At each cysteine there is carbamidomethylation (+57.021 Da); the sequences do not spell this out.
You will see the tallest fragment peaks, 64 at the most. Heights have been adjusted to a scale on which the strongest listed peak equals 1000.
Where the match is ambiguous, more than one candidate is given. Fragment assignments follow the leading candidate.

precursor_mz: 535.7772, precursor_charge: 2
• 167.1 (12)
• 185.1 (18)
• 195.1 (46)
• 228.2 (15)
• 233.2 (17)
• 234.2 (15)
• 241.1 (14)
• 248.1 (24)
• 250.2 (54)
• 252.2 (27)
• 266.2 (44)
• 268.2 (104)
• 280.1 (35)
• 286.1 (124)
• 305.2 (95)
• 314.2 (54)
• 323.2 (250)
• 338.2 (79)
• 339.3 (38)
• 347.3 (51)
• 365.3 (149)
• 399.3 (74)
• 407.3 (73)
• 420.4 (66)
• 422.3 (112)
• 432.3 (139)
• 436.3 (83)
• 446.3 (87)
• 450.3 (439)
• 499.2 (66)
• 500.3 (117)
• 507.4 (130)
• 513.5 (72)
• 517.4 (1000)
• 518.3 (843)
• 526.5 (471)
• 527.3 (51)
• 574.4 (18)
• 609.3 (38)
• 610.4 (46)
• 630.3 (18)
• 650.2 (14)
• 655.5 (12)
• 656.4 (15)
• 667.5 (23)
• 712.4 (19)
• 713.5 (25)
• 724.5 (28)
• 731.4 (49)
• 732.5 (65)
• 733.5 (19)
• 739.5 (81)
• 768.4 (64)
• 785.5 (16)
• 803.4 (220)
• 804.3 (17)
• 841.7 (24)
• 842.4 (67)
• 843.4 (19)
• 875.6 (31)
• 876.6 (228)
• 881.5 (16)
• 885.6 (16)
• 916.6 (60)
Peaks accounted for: 268.2 (y_2 +IK(+8)), 610.4 (y_5 +IND), 739.5 (y_6 +E), 876.6 (y_7 +H), 507.4 (y_8++ +H), 195.1 (b_2 +GH), 803.4 (b_7), 916.6 (b_8 +I), 250.2 (y_2-H2O), 365.3 (y_3-H2O), 314.2 (b_3-H2O), 526.5 (parent-H2O++), 804.3 (b_7 M+1)
Candidate: GHHEINDIK(+8)
Assignment confidence: 0.99
Mods: a heavy SILAC label on K9
Mass error: +0.2 ppm
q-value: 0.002
Organism: Staphylococcus aureus

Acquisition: Sample organism: Staphylococcus aureus subsp. aureus str. Newman. Experimental condition: strain: Newman; material: cells; medium: chemically defined medium without methionine; treatment: methionine addition after methionine deprivation; dose: 10 mM methionine. Proteins were digested with trypsin. MS2 resolution: low (0.5 m/z tolerance).